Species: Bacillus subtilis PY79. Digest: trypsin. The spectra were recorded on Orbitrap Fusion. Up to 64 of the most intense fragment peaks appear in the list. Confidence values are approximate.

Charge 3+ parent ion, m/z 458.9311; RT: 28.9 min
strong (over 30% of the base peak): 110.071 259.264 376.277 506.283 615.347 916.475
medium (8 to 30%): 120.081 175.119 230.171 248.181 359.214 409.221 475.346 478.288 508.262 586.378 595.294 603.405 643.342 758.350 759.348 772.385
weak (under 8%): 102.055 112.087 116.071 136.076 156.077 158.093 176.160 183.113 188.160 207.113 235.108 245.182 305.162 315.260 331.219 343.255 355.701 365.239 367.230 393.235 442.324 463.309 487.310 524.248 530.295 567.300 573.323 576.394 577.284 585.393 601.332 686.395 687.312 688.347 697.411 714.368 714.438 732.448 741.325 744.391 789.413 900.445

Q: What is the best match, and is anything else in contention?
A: (+229.16)-EFHEQVK(+229.16) 99%

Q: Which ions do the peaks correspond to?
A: 376.277 is y1; 475.346 is y2; 603.405 is y3; 732.448 is y4; 359.214 is b1; 506.283 is b2; 643.342 is b3; 772.385 is b4; 900.445 is b5; 585.393 is y3-H2O; 586.378 is y3-NH3; 714.438 is y4-H2O; 331.219 is a1; 478.288 is a2; 615.347 is a3; 744.391 is a4; 102.055 is imm. E; 110.071 is imm. H; 120.081 is imm. F; 230.171 is tag ion

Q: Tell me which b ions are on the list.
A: b1, b2, b3, b4 and b5.